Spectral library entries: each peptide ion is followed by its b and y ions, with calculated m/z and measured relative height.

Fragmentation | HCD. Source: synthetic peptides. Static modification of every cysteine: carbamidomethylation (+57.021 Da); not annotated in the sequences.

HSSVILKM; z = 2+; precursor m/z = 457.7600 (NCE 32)
"150.058","32" [y1]
"225.098","42" [b2]
"278.153","47" [y2]
"312.130","15" [b3]
"391.237","12" [y3]
"411.199","69" [b4]
"524.283","100" [b5]
"637.367","40" [b6]
"777.454","11" [y7]

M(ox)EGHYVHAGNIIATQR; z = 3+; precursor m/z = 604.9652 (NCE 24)
"175.119","5" [y1]
"277.085","12" [b2]
"294.677","1" [y5^2+]
"303.178","2" [y2]
"334.107","3" [b3]
"404.225","10" [y3]
"435.682","39" [b7^2+]
"471.166","5" [b4]
"471.200","28" [b8^2+]
"472.270","4" [y9^2+]
"475.262","49" [y4]
"499.711","21" [b9^2+]
"540.799","14" [y10^2+]
"556.733","65" [b10^2+]
"588.346","94" [y5]
"590.333","6" [y11^2+]
"613.275","100" [b11^2+]
"634.229","3" [b5]
"669.817","26" [b12^2+]
"671.865","14" [y12^2+]
"701.430","15" [y6]
"705.335","8" [b13^2+]
"733.297","11" [b6]
"740.394","14" [y13^2+]
"755.859","2" [b14^2+]
"768.905","42" [y14^2+]
"815.473","14" [y7]
"833.426","9" [y15^2+]
"870.356","10" [b7]
"872.495","28" [y8]
"943.532","20" [y9]
"998.415","1" [b9]
"1080.591","2" [y10]
"1112.458","2" [b10]

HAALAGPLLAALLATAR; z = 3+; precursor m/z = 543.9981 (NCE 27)
"175.119","6" [y1]
"246.156","8" [y2]
"309.672","36" [b7^2+]
"322.708","4" [y6^2+]
"347.204","26" [y3]
"366.214","34" [b8^2+]
"393.224","1" [b4]
"418.241","67" [y4]
"422.756","84" [b9^2+]
"458.274","100" [b10^2+]
"464.262","2" [b5]
"493.793","65" [b11^2+]
"521.283","28" [b6]
"531.325","74" [y5]
"550.335","22" [b12^2+]
"606.877","5" [b13^2+]
"644.409","48" [y6]
"715.446","51" [y7]
"731.420","73" [b8]
"786.483","48" [y8]
"844.504","15" [b9]
"899.567","15" [y9]
"915.541","7" [b10]
"986.578","25" [b11]
"1012.651","1" [y10]
"1099.662","8" [b12]

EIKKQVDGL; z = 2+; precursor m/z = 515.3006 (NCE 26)
"132.102","25" [y1]
"189.123","48" [y2]
"243.134","30" [b2]
"304.150","75" [y3]
"394.237","39" [y7^2+]
"403.219","29" [y4]
"421.243","100" [b7^2+]
"449.753","34" [b8^2+]
"450.779","100" [y8^2+]
"659.372","52" [y6]
"726.451","52" [b6]
"787.467","95" [y7]
"898.499","23" [b8]

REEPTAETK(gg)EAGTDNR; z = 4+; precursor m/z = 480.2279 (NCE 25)
"175.119","5" [y1]
"253.122","8" [y4^2+]
"256.627","3" [b4^2+]
"281.633","7" [y5^2+]
"286.151","11" [b2]
"289.162","39" [y2]
"307.151","33" [b5^2+]
"317.151","5" [y6^2+]
"381.672","3" [y7^2+]
"404.189","40" [y3]
"407.190","3" [b7^2+]
"415.194","100" [b3]
"457.714","5" [b8^2+]
"502.741","26" [y8^2+]
"505.237","29" [y4]
"512.246","14" [b4]
"553.265","83" [y9^2+]
"562.258","80" [y5]
"613.294","68" [b5]
"617.787","38" [y10^2+]
"633.295","48" [y6]
"643.305","5" [b10^2+]
"653.305","67" [y11^2+]
"684.331","53" [b6]
"703.829","14" [y12^2+]
"762.338","27" [y7]
"813.374","15" [b7]

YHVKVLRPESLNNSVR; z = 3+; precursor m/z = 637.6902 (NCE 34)
"175.119","12" [y1]
"301.130","56" [b2]
"400.198","12" [b3]
"508.262","2" [y9^2+]
"586.313","3" [y10^2+]
"589.305","2" [y5]
"642.855","9" [y11^2+]
"692.389","19" [y12^2+]
"756.436","84" [y13^2+]
"775.926","2" [b13^2+]
"789.421","6" [y7]
"805.970","100" [y14^2+]
"874.500","4" [y15^2+]
"918.464","2" [y8]
"1015.517","15" [y9]

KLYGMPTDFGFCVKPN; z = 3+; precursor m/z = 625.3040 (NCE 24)
"133.061","10" [y1]
"230.114","50" [y2]
"242.186","6" [b2]
"309.157","35" [y5^2+]
"358.208","33" [y3]
"382.692","47" [y6^2+]
"396.210","4" [b7^2+]
"405.250","5" [b3]
"411.202","13" [y7^2+]
"453.723","9" [b8^2+]
"457.277","36" [y4]
"484.737","22" [y8^2+]
"527.257","9" [b9^2+]
"555.768","19" [b10^2+]
"593.312","59" [b5]
"617.308","100" [y5]
"629.302","12" [b11^2+]
"641.300","35" [y11^2+]
"709.318","6" [b12^2+]
"758.852","4" [b13^2+]
"764.376","39" [y6]
"791.412","7" [b7]
"821.397","60" [y7]
"822.899","4" [b14^2+]
"906.439","53" [b8]
"968.466","8" [y8]
"1053.507","19" [b9]
"1083.493","7" [y9]
"1110.529","35" [b10]
"1257.597","9" [b11]

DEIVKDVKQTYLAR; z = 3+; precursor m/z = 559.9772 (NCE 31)
"175.119","15" [y1]
"245.077","100" [b2]
"246.156","15" [y2]
"261.655","2" [y4^2+]
"358.161","43" [b3]
"359.240","23" [y3]
"376.208","9" [y6^2+]
"440.256","21" [y7^2+]
"457.229","11" [b4]
"489.790","60" [y8^2+]
"522.303","40" [y4]
"528.290","15" [b9^2+]
"547.304","17" [y9^2+]
"578.814","4" [b10^2+]
"585.324","4" [b5]
"611.351","66" [y10^2+]
"623.351","79" [y5]
"660.885","81" [y11^2+]
"700.351","49" [b6]
"717.427","57" [y12^2+]
"751.410","60" [y6]
"752.406","19" [b13^2+]
"799.420","17" [b7]
"879.505","9" [y7]
"927.515","9" [b8]
"978.573","4" [y8]
"1093.600","6" [y9]

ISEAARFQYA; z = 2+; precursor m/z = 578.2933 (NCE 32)
"201.123","35" [b2]
"253.118","20" [y2]
"314.674","2" [b6^2+]
"330.166","3" [b3]
"401.203","3" [b4]
"452.238","2" [b8^2+]
"628.341","11" [b6]
"684.346","7" [y5]
"755.383","31" [y6]
"775.410","14" [b7]
"826.421","47" [y7]
"903.468","36" [b8]
"955.463","70" [y8]
"1042.495","100" [y9]

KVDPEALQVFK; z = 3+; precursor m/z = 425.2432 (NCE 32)
"147.113","61" [y1]
"197.128","5" [y3^2+]
"228.171","5" [b2]
"261.158","2" [y4^2+]
"285.150","5" [b5^2+]
"294.181","100" [y2]
"317.700","7" [y5^2+]
"320.669","1" [b6^2+]
"343.198","77" [b3]
"377.211","1" [b7^2+]
"393.250","54" [y3]
"440.250","52" [b4]
"466.266","2" [y8^2+]
"521.308","56" [y4]
"569.293","70" [b5]
"634.392","47" [y5]
"640.330","86" [b6]
"705.429","43" [y6]
"753.414","11" [b7]
"834.472","2" [y7]
"881.473","4" [b8]

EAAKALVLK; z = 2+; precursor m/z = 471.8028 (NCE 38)
"147.113","100" [y1]
"201.087","26" [b2]
"260.197","59" [y2]
"272.124","4" [b3]
"336.244","8" [y6^2+]
"342.208","6" [b7^2+]
"359.265","18" [y3]
"371.763","8" [y7^2+]
"400.219","8" [b4]
"407.281","9" [y8^2+]
"471.256","20" [b5]
"472.349","13" [y4]
"543.386","43" [y5]
"584.340","26" [b6]
"671.481","18" [y6]
"683.409","10" [b7]
"742.519","15" [y7]
"813.556","2" [y8]

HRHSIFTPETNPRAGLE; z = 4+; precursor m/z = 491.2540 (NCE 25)
"148.060","100" [y1]
"261.145","11" [y2]
"316.175","11" [b5^2+]
"321.682","22" [y6^2+]
"389.709","11" [b6^2+]
"431.226","44" [b3]
"440.233","78" [b7^2+]
"553.281","67" [b9^2+]
"567.957","22" [b15^3+]
"603.804","17" [b10^2+]
"605.652","33" [b16^3+]
"631.342","11" [b5]
"642.357","100" [y6]
"660.826","11" [b11^2+]
"756.400","11" [y7]
"778.411","11" [b6]
"851.432","6" [b15^2+]
"857.448","6" [y8]
"879.458","17" [b7]